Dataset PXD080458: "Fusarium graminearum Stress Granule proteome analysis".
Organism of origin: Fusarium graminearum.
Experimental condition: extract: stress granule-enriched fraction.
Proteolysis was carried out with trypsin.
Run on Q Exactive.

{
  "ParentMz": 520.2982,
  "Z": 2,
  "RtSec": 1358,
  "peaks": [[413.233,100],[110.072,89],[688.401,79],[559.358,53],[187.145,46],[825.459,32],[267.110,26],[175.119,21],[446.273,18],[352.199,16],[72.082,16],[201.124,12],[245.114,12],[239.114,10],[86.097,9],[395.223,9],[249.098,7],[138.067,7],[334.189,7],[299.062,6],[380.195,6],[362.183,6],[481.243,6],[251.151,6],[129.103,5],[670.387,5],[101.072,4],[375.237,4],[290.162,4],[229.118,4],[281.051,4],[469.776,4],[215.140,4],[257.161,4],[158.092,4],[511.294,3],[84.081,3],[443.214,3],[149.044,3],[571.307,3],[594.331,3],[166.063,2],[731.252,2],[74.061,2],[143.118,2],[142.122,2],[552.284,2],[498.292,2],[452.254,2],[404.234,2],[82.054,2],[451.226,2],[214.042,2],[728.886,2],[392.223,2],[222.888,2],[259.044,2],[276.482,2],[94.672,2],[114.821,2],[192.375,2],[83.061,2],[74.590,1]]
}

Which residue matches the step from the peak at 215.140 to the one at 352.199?
A difference of 137.059 is observed; it matches histidine (H), residue mass 137.059.

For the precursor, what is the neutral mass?
1038.582 Da, i.e. (m/z − 1.00728) × 2.

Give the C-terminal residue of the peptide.
Arginine (R).

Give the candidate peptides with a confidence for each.
TLHEIATVR (confident, 99%)

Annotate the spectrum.
413.23: y7^2+
110.07: imm H
688.40: y6
559.36: y5
187.15: a2
825.46: y7
267.11: int(HE)
175.12: y1
446.27: y4
352.20: b3
72.08: imm V
201.12: int(TV)
239.11: int(HE-CO)
86.10: imm L/I
249.10: int(HE-H2O)
334.19: b3-H2O
380.20: int(LHE)
362.18: int(LHE-H2O)
481.24: b4
251.15: int(LH)
670.39: y6-H2O
375.24: y3
469.78: y8^2+
215.14: b2
257.16: y2-NH3
158.09: y1-NH3
511.29: p-H2O^2+
594.33: b5
74.06: a1